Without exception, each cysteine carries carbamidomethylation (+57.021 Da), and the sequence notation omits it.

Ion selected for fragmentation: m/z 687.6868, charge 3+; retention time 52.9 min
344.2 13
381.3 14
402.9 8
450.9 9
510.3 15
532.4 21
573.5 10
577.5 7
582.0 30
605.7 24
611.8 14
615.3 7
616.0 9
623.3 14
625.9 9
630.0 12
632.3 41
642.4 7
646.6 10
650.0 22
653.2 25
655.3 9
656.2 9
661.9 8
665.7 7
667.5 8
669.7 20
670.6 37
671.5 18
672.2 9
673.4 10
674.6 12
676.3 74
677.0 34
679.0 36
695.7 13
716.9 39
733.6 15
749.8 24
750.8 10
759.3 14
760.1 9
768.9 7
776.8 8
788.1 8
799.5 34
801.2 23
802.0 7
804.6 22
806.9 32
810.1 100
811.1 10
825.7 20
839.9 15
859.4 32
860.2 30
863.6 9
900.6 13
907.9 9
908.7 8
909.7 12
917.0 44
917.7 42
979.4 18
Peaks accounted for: 344.2 b3; 381.3 y3; 402.9 y7++; 510.3 y4; 573.5 y15+++; 577.5 y10++; 646.6 y5; 650.0 y17+++; 672.2 b6; 695.7 y12++; 733.6 y6; 759.3 y13++; 776.8 b14++; 804.6 y7; 810.1 y14++; 859.4 y15++; 917.0 y16++
Hits:
1. NNDVTQHVSYVASK[Label:13C(6)15N(2)]EPVR[Label:13C(6)15N(4)] (99%)
PTMs: a heavy SILAC label on K14 and a heavy SILAC label on R18; Chemical formula: C75[13C]12H139N21[15N]6O30; Error: -1.0 ppm; Share of listed intensity explained: 29%; Backbone bonds with an ion: 12 of 17; Protein: Cytidylate kinase (cmk, A6QH26); Organism: Staphylococcus aureus; Order not shown by the fragments: H7-V8, S9-V11, P16-R18

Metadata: Sampled organism(s): Staphylococcus aureus subsp. aureus str. Newman. Proteolysis was carried out with trypsin. Fragmentation by CID. Fragment m/z values are accurate only to about 0.5.